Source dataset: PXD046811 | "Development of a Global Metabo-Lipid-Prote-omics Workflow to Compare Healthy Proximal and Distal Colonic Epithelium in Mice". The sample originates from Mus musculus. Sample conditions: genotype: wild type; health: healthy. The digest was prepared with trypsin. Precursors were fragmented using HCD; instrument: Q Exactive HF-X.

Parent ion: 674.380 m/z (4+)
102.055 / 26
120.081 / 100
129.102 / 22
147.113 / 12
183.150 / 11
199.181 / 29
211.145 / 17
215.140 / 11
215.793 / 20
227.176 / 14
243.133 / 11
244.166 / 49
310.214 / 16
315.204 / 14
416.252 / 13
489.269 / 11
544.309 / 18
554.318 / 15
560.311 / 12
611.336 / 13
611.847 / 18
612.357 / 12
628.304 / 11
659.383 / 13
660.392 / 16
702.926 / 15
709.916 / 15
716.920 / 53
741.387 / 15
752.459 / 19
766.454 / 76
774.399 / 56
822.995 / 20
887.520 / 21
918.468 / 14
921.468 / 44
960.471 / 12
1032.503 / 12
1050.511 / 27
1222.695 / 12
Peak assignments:
ion	m/z
y1 +K	147.113
y2 +P	244.166
y3 +A	315.204
y4 +T	416.252
y5 +Q	544.309
y7 +TE	774.399
y8 +F	921.468
y9 +E	1050.511
b2 +LL	227.176
b4 +DF	489.269
b10	1222.695
b10²⁺	611.847
b12²⁺ +PL	716.920
b13²⁺ +V	766.454
b14²⁺ +I	822.995
b15²⁺ +E	887.520
y1-H2O	129.102
y9-H2O	1032.503
a2	199.181
internal LP-CO	183.150
internal LP	211.145
internal IE-CO	215.140
internal IE	243.133
internal PLV	310.214
imm(E)	102.055
imm(F)	120.081
Ranked matches:
- LLDFIKHNQLPLVIEFTEQTAPK (confident)
PTMs: none
Formula: C126H200N30O35
Monoisotopic mass: 2693.4792 Da
Bonds covered: 13 of 22
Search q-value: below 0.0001
Protein match: Protein disulfide-isomerase (P4hb, P09103)
Location: 227-249
Precursor neutral mass: 2693.491 Da